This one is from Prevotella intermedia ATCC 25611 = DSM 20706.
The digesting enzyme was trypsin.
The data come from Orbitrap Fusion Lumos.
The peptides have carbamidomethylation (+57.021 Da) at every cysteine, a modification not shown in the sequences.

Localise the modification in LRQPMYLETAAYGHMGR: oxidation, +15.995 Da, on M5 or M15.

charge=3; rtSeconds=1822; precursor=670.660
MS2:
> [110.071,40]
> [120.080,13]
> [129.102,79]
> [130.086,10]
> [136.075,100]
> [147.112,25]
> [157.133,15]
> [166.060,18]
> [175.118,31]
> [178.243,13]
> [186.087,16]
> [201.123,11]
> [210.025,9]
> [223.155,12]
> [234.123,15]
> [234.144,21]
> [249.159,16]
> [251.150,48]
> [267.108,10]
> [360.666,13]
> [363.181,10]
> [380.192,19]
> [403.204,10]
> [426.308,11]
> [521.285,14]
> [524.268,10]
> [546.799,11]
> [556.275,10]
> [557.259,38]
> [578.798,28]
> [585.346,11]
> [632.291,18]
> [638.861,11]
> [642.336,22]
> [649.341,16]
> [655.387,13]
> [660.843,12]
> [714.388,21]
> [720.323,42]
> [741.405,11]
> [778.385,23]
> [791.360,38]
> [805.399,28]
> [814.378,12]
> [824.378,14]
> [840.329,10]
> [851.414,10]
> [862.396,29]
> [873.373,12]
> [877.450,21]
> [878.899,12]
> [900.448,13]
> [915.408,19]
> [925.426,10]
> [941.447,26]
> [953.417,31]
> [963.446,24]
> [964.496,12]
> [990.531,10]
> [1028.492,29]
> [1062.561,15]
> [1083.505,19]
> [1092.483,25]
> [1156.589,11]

Result: site M5, LRQPM(+15.99)YLETAAYGHMGR. y5 at 557.259, y6 at 720.323 and y7 at 791.360 will fit M5 but will not fit M15.

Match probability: 99%
Peak labels: 136.08 imm. Y | 720.32 y6 | 110.07 imm. H | 791.36 y7 | 557.26 y5 | 175.12 y1 | 862.40 y8 | 805.40 b6 | 1092.48 y10 | 963.45 y9 | 642.34 b5 | 360.67 y6^2 | 741.41 b6-CH4SO | 363.18 y3 | 403.20 b6^2 | 524.27 b8^2
Probable second peptide in the scan: LHELSEDELYEQAM(+15.99)KR/3 at m/z 669.65, with 251.15 b2 | 380.19 b3 | 521.29 y4 | 649.34 y5 | 778.39 y6 | 824.38 b7 | 941.45 y7 | 953.42 b8